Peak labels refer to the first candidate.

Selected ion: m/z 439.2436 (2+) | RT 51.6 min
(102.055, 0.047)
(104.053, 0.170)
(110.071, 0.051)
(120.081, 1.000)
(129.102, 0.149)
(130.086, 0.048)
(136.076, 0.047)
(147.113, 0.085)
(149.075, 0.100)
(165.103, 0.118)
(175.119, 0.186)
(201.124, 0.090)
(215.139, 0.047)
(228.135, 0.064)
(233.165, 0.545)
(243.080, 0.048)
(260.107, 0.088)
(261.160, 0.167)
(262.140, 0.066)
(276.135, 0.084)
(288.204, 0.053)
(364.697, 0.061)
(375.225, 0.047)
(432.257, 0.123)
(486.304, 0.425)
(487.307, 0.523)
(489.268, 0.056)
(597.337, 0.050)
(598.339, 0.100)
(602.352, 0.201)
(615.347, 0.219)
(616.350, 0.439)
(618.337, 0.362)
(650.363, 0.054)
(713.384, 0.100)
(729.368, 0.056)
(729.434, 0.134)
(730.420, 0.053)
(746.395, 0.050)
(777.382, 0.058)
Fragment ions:
120.081: imm(F)
616.350: b5
602.352: y5
129.102: y1-H2O
713.384: y6-NH3
598.339: b5-H2O
147.113: y1
276.135: b2
262.140: y2
489.268: y4
130.086: y1-NH3
375.225: y3
Best candidate: FQLNLDK (confidence 99%)
Modifications: none; Chemical formula: C40H64N10O12; Precursor mass error: +2.4 ppm; Measured neutral mass: 876.473 Da

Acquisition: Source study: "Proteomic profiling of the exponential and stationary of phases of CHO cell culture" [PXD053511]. Sample origin: Cricetulus griseus. The sample: strain: CHO-K1GS (non-antibody producing); material: cell pellet; medium: CD FortiCHO with 4 mM L-glutamine; treatment: cycloheximide before harvest; dose: 100 µg/ml for 5 min; time: 96 h (exponential phase). Digestion of the proteins employed trypsin. Spectra were acquired by HCD fragmentation; the instrument was Orbitrap Eclipse.